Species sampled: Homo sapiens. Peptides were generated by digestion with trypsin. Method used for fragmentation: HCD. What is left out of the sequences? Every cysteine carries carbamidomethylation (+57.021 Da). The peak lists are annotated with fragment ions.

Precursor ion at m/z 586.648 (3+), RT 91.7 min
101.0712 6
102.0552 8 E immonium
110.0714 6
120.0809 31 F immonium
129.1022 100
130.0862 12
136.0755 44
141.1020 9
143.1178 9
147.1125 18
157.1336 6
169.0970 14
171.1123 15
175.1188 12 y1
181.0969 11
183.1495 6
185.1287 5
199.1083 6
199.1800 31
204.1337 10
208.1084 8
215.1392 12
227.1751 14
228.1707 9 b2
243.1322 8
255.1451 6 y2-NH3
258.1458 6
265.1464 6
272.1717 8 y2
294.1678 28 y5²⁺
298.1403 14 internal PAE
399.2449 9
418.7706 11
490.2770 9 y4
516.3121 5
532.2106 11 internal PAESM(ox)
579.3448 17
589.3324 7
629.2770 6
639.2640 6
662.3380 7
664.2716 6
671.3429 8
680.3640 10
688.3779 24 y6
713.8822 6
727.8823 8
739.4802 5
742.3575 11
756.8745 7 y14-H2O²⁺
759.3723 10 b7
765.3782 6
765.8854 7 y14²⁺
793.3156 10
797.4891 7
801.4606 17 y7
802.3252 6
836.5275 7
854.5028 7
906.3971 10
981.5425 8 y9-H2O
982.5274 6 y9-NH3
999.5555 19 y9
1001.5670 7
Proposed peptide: KVPAESM(ox)PTLTPAFPR
Confidence in the match: 0.99
Alternative assignments: none found
Monoisotopic mass: 1756.9182 Da
Explained intensity: 30%
Residues the ladder does not order: K1-V2, P3-M7, P8-T9, A13-F14